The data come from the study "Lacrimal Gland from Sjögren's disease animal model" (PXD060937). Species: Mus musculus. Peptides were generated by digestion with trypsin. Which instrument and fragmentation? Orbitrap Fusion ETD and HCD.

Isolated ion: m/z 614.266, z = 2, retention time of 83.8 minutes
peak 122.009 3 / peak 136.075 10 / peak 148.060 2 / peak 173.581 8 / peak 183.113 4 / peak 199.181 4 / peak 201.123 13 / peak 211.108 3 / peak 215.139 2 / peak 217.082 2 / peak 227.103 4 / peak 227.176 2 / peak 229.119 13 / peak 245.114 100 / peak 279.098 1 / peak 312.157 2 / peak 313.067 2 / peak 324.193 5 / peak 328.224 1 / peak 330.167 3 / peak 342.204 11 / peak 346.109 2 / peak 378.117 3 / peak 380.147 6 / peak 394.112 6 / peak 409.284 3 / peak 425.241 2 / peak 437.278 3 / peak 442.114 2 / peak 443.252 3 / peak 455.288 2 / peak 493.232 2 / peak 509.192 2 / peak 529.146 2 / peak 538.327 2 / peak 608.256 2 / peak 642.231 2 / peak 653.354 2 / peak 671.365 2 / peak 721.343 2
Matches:
1) EVLITDYC[Methylthio]PE (99%)
Modified residues: methylthio (MMTS) blocking on C8
Molecular formula: C53H82N10O19S2
Explained intensity: 86%
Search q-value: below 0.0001
Organism: Mus musculus
Neutral mass: 1226.517 Da
Order not fixed by the main ion series: E1-V2, T5-D6
Labelled peaks:
136.08	immonium Y
148.06	y1
199.18	internal LI-CO
201.12	a2
211.11	b2-H2O
215.14	internal IT
217.08	internal TD
227.10	y2-H2O
227.18	internal LI
229.12	b2
245.11	y2
279.10	internal DY
312.16	internal ITD-H2O
313.07	internal YC[Methylthio]
324.19	b3-H2O
328.22	internal LIT
330.17	internal ITD
342.20	b3
380.15	internal TDY
394.11	y3
437.28	b4-H2O
443.25	internal LITD
455.29	b4
493.23	internal ITDY
529.15	internal TDYC[Methylthio]
538.33	b5-H2O
653.35	b6-H2O
671.37	b6